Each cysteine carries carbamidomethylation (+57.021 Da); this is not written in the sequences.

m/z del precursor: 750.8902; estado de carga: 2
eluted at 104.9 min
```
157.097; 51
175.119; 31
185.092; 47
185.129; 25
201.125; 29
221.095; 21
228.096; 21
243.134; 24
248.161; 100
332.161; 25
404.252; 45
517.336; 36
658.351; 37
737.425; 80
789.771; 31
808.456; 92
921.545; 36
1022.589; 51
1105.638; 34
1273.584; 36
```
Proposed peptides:
* SPFM[Oxidation]TLAGYIGVTK (99%)
Intensity explained: 75% | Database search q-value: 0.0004 | Order taken from the database: S1-P2, G8-Y9, G11-V12, T13-K14
Fragment ions: 248.16: y(2), 808.46: y(8), 737.43: y(7), 1022.59: y(10), 157.10: a(2), 185.09: b(2), 404.25: y(4), 921.55: y(9), 517.34: y(5), 201.13: int. VT, 332.16: b(3), 185.13: int. LA, 221.10: int. GY

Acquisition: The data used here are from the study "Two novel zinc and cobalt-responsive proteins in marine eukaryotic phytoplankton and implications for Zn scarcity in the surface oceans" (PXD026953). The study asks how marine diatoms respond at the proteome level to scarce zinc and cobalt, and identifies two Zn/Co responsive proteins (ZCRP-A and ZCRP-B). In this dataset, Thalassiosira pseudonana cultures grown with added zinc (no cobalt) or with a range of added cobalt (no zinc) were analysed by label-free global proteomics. The sample: organism: Thalassiosira pseudonana; strain: CCMP1335; material: whole cells; treatment: cobalt added (no zinc); time: log phase; medium: EDTA-buffered trace metal seawater medium. Protease used: trypsin. The instrument in this experiment was Q Exactive.